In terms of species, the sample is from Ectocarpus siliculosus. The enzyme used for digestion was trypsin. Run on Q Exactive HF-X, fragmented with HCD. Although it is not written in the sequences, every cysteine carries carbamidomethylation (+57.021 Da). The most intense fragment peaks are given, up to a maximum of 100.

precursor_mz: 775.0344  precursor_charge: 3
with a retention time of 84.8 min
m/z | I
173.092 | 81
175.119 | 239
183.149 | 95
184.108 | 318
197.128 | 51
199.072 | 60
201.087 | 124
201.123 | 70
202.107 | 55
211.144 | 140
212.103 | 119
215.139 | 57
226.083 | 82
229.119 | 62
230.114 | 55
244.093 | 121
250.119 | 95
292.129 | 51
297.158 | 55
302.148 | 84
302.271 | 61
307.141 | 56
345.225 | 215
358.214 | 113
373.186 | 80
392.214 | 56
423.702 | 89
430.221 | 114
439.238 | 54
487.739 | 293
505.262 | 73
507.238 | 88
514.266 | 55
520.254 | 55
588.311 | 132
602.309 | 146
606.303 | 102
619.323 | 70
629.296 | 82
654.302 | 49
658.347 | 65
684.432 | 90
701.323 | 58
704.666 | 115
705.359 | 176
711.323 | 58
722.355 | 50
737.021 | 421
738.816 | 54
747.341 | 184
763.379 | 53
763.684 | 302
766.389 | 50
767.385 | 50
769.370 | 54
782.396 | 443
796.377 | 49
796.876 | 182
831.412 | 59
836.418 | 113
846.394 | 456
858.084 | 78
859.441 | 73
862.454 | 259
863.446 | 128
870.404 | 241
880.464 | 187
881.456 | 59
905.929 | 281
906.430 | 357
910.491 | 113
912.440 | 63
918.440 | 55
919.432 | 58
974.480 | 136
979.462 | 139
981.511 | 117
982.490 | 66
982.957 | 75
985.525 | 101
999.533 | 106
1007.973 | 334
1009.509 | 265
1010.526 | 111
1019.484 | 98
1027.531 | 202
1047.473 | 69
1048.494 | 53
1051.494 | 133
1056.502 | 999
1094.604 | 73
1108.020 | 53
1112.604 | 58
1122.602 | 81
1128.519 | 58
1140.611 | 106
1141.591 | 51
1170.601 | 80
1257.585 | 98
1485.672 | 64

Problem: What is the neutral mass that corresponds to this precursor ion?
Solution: Applying (m/z − 1.00728) × 3 yields 2322.081 Da.

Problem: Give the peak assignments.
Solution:
175.12	y1
184.11	a2
212.10	b2
292.13	b3-NH3
302.15	int PGF
345.23	y3
373.19	int PGFA
430.22	y8++
487.74	y9++
520.25	int PGFAF
588.31	y6
619.32	int PGFAFV
654.30	y12++
704.67	y19+++
737.02	y20+++
747.34	y13++
796.88	y14++
859.44	y8
870.40	y15++
905.93	y16++
906.43	y16++ iso1
979.46	y17++
1007.97	y18++
1056.50	y19++

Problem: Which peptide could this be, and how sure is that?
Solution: NPPGFAFVWFADDRDAGDAVR, 99%
Looks chimeric with: ENVVRPANFIYPLFIHEEDFEVEIKPM(+15.99)PGCLR [z=5] - b2 244.09, y5 602.31, y7 846.39, b8 880.46, b9 1027.53, b10 1140.61